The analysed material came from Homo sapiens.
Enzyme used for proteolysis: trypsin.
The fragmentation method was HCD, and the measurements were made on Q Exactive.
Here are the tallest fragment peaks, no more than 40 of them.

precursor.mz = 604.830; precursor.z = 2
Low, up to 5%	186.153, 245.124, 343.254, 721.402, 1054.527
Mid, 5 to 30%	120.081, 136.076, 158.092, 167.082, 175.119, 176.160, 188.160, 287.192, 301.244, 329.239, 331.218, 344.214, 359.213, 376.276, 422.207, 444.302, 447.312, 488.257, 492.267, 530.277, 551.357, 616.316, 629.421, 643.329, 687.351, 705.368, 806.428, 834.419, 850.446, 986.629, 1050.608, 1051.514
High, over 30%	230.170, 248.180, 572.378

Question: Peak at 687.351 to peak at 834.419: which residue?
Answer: The separation is 147.068, consistent with phenylalanine (F) at residue mass 147.068.

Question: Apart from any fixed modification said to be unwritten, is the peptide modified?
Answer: Yes; a TMT 6/10/11-plex tag on the N-terminus.

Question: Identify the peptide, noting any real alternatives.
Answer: [+229.1629]-EEQAFLSR
Probability: 0.99

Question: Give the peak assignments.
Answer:
- y1, 175.119
- y6, 721.402
- y7, 850.446
- b1, 359.213
- b2, 488.257
- b3, 616.316
- b4, 687.351
- b5, 834.419
- y1-NH3, 158.092
- y2-NH3, 245.124
- a1, 331.218
- a5, 806.428
- imm. F, 120.081
- cleaved tag, 230.170

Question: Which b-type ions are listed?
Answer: b1, b2, b3, b4 and b5.

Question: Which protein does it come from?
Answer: Period circadian protein homolog 1 (PER1, O15534), residues 790 to 797 (other genes whose proteins hold it: 2).

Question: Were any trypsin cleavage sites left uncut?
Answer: No site was missed.

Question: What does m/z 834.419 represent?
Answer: The peak at m/z 834.419 is assigned to b5, which represents the first 5 residues (EEQAF), charge 1+.